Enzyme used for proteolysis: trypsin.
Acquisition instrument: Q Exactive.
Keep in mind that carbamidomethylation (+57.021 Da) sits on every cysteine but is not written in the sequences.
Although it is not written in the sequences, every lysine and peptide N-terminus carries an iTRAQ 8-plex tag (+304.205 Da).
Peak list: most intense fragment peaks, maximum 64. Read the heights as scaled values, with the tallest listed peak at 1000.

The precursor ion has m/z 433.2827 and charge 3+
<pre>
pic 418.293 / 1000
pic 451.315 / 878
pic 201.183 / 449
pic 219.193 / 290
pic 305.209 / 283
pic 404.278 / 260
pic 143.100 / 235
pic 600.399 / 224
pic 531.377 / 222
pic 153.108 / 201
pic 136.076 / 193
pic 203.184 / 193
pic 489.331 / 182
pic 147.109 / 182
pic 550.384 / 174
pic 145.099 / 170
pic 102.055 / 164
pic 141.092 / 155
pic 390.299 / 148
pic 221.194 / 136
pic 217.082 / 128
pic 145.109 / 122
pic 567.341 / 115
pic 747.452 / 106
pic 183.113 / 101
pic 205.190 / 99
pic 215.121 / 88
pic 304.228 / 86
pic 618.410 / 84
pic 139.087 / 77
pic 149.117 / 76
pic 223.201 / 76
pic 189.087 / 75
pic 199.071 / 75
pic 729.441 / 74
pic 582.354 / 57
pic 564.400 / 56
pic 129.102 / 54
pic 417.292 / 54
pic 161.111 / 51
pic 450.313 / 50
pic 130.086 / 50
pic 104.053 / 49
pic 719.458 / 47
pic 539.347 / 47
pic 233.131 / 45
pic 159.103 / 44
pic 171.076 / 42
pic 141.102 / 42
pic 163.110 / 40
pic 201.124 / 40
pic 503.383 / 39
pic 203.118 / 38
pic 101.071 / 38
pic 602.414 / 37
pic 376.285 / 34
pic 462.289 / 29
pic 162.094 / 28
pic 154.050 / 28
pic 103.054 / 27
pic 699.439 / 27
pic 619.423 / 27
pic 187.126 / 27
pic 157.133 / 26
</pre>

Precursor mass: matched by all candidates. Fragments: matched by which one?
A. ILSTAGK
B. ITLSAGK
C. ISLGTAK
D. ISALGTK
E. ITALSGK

A, peptide ILSTAGK.

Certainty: 0.90
Fragment annotation: 418.29 is b1, 451.32 is y1, 305.21 is tag ion, 600.40 is b3-H2O, 531.38 is b2, 390.30 is a1, 618.41 is b3, 719.46 is b4, 503.38 is a2